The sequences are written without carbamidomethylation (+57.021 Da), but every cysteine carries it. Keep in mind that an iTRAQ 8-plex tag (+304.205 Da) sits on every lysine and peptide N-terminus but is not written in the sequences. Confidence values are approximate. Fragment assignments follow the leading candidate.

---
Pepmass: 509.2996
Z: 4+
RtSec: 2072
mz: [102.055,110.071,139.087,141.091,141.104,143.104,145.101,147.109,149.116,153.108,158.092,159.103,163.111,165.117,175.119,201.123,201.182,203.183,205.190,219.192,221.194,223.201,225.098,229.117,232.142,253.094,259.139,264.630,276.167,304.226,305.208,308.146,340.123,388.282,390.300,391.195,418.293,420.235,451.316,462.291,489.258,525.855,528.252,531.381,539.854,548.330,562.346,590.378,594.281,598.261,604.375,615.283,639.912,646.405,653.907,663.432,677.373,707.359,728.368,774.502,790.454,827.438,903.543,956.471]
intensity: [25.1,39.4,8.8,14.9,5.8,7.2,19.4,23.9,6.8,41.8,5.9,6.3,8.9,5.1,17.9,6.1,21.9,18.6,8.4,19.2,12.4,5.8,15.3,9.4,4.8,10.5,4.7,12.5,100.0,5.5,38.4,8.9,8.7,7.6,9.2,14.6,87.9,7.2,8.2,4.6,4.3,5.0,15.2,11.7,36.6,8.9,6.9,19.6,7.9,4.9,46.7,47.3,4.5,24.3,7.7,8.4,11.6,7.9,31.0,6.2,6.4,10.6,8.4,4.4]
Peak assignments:
- E immonium, 102.055
- H immonium, 110.071
- y1-NH3+, 158.092
- y1+, 175.119
- int(IS), 201.123
- int(SH), 225.098
- int(ID), 229.117
- int(HD), 253.094
- y2-NH3+, 259.139
- y4++, 264.630
- y2+, 276.167
- y5++, 308.146
- int(SHD), 340.123
- a1+, 390.300
- y3+, 391.195
- b1+, 418.293
- y4+, 528.252
- b2+, 531.381
- b4++, 539.854
- int(DK), 548.330
- int(KE), 562.346
- y5-NH3+, 598.261
- b5++, 604.375
- y5+, 615.283
- b3+, 646.405
- b6++, 653.907
- int(DKE), 677.373
- y6+, 728.368
- int(KEVI), 774.502
- y7+, 827.438
- y8+, 956.471
ID: LIDKEVISHDTR
Match confidence: confident
Mods: only the fixed ones
Formula: C75[13C]14H152N24[15N]2O27
Matched intensity: 63%
Cleavages seen: 11 of 11
Residues whose order the peaks leave open: none

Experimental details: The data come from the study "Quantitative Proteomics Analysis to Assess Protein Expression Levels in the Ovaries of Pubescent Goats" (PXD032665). The sample was obtained from Capra hircus. The sample: strain: Anhui white goat; material: ovary; itraq mix: prepubertal and pubertal ovaries. Peptides were generated by digestion with trypsin. The spectra were recorded on Q Exactive HF.